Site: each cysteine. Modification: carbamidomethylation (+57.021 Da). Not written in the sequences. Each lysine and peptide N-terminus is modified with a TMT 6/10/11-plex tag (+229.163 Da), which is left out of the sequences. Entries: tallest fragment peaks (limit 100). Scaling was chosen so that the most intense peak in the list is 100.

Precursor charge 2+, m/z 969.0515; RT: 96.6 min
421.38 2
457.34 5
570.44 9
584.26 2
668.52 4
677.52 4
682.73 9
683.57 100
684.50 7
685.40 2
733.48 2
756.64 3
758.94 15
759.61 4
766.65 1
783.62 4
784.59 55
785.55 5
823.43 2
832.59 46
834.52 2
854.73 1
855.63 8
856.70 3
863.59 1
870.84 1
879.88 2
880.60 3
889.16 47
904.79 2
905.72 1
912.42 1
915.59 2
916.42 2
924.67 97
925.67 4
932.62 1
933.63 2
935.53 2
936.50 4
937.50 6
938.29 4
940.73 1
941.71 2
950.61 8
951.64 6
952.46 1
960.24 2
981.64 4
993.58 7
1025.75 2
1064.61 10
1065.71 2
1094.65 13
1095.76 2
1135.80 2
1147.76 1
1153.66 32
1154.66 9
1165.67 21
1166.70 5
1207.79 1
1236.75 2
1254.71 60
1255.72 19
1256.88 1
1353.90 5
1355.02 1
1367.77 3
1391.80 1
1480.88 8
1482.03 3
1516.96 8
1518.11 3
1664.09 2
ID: NILITPGSQSLYFLAA [99%]
PTMs: only the fixed ones
Chemical formula: C88[13C]4H146N19[15N]O25
Mass error: +0.6 ppm
Bonds covered: 6 of 15
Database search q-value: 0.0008
Protein: Aminotransferase (Synpcc7942_2258, Q31KY1)
Protein positions: 105-120
Organism: Synechococcus elongatus
Residues the ladder does not order: N1-I2, P6-L11, F13-A16
Annotation:
421.38 y4
457.34 b2
570.44 b3
584.26 y5
683.57 b4
684.50 b4 M+1
756.64 a5
784.59 b5 or y7
863.59 b6-H2O
981.64 y9-H2O
1153.66 y11
1154.66 y11 M+1
1254.71 y12
1255.72 y12 M+1
1353.90 b11
1355.02 b11 M+1
1367.77 y13
1480.88 y14
1482.03 y14 M+1
1516.96 b12
1518.11 b12 M+1

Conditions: Taxon: Synechococcus elongatus PCC 7942 = FACHB-805. The study asks how the circadian clock controls glycogen metabolism in the cyanobacterium Synechococcus elongatus PCC 7942, focusing on rhythmic condensation of glycogen synthase GlgA. Cells collected at dawn and dusk were separated into insoluble pellet and soluble supernatant fractions, and their proteomes were compared by TMT-labelled quantitative proteomics. The sample: strain: PCC 7942; time: dusk; extract: insoluble pellet fraction. The protease used was trypsin. For these measurements the instrument was Orbitrap Fusion Lumos and fragmentation was done by CID. Fragment tolerance: 0.5 m/z.